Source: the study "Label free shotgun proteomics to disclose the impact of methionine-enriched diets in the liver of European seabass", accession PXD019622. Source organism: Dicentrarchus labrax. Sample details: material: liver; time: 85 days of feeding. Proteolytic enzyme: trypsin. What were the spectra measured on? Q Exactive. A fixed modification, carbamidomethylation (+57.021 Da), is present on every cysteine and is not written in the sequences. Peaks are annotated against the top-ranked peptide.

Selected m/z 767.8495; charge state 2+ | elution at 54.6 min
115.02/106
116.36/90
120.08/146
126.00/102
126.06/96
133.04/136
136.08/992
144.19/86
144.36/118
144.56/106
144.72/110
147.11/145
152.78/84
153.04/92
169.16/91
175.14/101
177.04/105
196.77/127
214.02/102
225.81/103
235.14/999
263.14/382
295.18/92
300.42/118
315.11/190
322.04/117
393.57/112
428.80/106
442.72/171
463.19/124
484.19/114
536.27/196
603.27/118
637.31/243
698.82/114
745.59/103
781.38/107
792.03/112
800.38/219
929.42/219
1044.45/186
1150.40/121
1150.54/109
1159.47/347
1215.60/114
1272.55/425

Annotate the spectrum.
mz,ion
147.11,y1
536.27,y6
637.31,y7
800.38,y8
929.42,y9
1044.45,y10
1159.47,y11
1272.55,y12
263.14,b2
235.14,a2
136.08,Imm-Y

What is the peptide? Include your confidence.
YVLDDEYTSSAGSK (99%)

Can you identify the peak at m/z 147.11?
At m/z 147.11: y1, corresponding to the last residue (K), charge 1+.